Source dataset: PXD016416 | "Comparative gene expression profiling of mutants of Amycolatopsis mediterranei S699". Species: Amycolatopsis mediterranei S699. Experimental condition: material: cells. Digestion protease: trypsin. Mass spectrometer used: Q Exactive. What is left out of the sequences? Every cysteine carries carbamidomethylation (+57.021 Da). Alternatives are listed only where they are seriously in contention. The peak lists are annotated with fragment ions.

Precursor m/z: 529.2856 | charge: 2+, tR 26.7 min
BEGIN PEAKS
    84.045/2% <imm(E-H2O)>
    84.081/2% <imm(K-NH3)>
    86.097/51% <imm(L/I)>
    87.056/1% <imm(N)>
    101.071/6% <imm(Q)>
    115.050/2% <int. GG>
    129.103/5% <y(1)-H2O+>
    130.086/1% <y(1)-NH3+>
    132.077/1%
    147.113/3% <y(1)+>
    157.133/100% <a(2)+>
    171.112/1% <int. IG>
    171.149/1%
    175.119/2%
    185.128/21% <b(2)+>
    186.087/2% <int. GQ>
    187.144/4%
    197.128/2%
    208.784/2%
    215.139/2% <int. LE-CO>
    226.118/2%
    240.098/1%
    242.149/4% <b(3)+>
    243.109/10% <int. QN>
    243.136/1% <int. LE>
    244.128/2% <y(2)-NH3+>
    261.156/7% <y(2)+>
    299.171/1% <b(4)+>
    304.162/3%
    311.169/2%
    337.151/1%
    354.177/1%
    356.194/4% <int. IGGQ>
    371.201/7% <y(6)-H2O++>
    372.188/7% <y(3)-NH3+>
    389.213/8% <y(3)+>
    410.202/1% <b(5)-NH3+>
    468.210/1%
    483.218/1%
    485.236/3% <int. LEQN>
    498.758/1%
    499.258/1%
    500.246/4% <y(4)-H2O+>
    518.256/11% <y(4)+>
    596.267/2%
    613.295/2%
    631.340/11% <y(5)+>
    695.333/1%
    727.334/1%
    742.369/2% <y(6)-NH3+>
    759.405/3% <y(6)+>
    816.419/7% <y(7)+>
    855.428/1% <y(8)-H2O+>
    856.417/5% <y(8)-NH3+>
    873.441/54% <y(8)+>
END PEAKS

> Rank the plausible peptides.
AIGGQLEQNK (prob. 0.99)